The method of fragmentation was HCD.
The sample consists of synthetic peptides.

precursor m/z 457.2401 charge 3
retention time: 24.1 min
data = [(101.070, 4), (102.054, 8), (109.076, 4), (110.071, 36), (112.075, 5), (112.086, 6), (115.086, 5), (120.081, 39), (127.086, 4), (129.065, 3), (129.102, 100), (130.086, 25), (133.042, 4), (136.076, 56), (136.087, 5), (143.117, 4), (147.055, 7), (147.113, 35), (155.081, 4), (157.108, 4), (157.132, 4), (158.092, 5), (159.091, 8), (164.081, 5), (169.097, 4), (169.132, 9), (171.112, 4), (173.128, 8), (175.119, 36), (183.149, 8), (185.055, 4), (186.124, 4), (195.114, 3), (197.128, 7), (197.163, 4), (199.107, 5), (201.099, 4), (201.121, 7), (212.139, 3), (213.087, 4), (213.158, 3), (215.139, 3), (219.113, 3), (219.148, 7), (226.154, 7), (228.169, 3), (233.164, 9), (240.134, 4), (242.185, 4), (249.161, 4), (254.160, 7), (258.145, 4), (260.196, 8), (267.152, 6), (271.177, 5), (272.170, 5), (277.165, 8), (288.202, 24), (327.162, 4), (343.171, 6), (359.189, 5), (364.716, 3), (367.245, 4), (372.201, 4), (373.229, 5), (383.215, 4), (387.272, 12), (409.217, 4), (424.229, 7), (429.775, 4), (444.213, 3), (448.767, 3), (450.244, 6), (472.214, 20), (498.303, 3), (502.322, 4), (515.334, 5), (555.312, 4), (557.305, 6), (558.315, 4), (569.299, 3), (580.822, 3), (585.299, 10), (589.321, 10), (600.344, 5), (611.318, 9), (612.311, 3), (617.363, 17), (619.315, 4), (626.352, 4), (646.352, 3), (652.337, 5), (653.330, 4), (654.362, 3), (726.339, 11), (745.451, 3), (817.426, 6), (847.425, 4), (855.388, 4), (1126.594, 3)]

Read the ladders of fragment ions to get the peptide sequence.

The precursor at m/z 457.2401, charge 3+, has a neutral mass of 1368.698 Da.

y ladder, starting at 19.018 for water plus a proton, read from the C-terminus:
y1 175.119: +156.101 = R
y2 288.202: +113.083 = L/I
y3 387.272: +99.070 = V
y4 515.334: +128.062 = Q
Remaining mass between the last y ion and MH+: 854.37 = an open gap

b series from the N-terminal end, starting value H+ (1.007):
b2 254.160: +253.153 = a gap that could be P + R
b3 367.245: +113.085 = L/I
b5 611.318: +244.073 = a gap that could be D + E, or M(+15.99) + P
b6 726.339: +115.021 = D
b7 855.388: +129.049 = E

These steps get as far as [gap 253.153]L[gap 244.073]DEQVLR, leaving the gaps open. Mass does not tell L from I, so L stands for either.

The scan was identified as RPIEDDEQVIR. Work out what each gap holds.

RP weighs 253.154, for the gap of 253.153.
ED weighs 244.070, for the gap of 244.073.
The peptide's calculated mass is 1368.700 Da.

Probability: 99%
Assigned peaks: 175.119 is y1 | 288.202 is y2 | 387.272 is y3 | 515.334 is y4 | 254.160 is b2 | 367.245 is b3 | 611.318 is b5 | 726.339 is b6 | 855.388 is b7 | 157.108 is y1-18 | 158.092 is y1-17 | 271.177 is y2-17 | 498.303 is y4-17 | 626.352 is y5-18 | 240.134 is b4-17^2+ | 101.070 is imm Q | 102.054 is imm E | 112.086 is imm R-17